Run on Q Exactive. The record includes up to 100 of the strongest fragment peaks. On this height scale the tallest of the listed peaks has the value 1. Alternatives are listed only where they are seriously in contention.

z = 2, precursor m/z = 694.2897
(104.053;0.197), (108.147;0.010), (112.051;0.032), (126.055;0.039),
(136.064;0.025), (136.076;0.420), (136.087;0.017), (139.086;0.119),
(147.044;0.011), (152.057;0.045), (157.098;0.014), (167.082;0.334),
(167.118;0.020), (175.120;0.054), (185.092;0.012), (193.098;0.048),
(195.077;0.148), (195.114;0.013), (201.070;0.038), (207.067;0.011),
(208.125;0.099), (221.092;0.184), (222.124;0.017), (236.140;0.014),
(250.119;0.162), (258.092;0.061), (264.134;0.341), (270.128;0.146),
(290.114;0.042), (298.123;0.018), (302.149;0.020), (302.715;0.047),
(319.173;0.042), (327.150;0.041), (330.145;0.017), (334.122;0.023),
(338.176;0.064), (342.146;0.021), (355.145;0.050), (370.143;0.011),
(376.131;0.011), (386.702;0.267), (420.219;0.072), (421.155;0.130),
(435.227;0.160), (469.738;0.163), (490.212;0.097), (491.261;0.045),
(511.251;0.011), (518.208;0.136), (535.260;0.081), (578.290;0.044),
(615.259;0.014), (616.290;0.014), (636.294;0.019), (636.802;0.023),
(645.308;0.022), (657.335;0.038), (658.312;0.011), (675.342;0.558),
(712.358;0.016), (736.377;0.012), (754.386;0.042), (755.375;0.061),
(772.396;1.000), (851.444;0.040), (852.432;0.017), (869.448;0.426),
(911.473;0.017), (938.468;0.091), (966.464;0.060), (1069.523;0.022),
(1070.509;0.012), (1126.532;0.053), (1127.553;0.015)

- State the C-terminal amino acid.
  That is arginine (R).

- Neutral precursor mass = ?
  Mass (neutral) 1386.565 Da, computed as (m/z − 1.00728) × 2.

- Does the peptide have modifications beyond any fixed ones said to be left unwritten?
  Affirmative: phosphorylation on S4.

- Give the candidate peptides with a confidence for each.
  YGMS[+79.9663]PPPSATGSR
How sure: very strong
Other possibilities: nothing close

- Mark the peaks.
  104.053 imm(M), 136.076 imm(Y), 157.098 int(PS-CO), 167.082 int(PS-H2O), 167.118 int(PP-CO), 175.120 y1, 185.092 int(PS), 193.098 a2, 195.114 int(PP), 221.092 b2, 302.149 y3-NH3, 319.173 y3, 334.122 b3-H2O, 338.176 y7++, 386.702 y8++, 420.219 y4, 421.155 b4-H3PO4, 435.227 y9++, 469.738 y10-H3PO4++, 491.261 y5, 511.251 int(PPSATG), 518.208 b5-H3PO4, 535.260 y11-H3PO4++, 578.290 y6, 615.259 b6-H3PO4, 657.335 y7-H2O, 658.312 y7-NH3, 675.342 y7, 754.386 y8-H2O, 755.375 y8-NH3, 772.396 y8, 851.444 y9-H2O, 869.448 y9, 938.468 y10-H3PO4, 1126.532 y12-H3PO4, 1127.553 y12-H3PO4 M+1